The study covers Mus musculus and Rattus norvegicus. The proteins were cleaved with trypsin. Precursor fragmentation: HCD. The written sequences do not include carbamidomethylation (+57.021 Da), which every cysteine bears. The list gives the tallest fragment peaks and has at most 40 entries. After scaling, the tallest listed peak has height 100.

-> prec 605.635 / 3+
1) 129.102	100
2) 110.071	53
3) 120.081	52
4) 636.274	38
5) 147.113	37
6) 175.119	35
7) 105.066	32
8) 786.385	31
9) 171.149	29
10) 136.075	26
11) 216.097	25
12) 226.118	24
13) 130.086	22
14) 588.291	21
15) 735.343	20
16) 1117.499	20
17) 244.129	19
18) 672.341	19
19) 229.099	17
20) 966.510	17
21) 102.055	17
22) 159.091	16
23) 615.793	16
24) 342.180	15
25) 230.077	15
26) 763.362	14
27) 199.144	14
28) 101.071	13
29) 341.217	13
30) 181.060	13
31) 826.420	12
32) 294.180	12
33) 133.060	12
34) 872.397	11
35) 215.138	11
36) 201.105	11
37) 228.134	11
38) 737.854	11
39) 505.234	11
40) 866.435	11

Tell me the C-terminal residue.
It is arginine (R).

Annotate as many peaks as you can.
102.06 is imm E, 110.07 is imm H, 175.12 is y1, 226.12 is b2-H2O, 244.13 is b2, 342.18 is internal-PML, 505.23 is y5, 615.79 is y12^2+, 636.27 is y6, 672.34 is y13^2+, 735.34 is y7, 737.85 is y14^2+, 786.39 is y15^2+, 872.40 is y8, 1117.50 is y11

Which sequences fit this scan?
KDPMLLSGTHVMEGSGR
Confidence in the match: very strong, 99%

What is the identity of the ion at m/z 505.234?
m/z 505.234 = y5; the last 5 residues (EGSGR), charge 1+.

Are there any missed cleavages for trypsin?
Cleavage was missed after K1, for a total of 1.

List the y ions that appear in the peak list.
y1, y5, y6, y7, y8, y11, y12, y13, y14 and y15.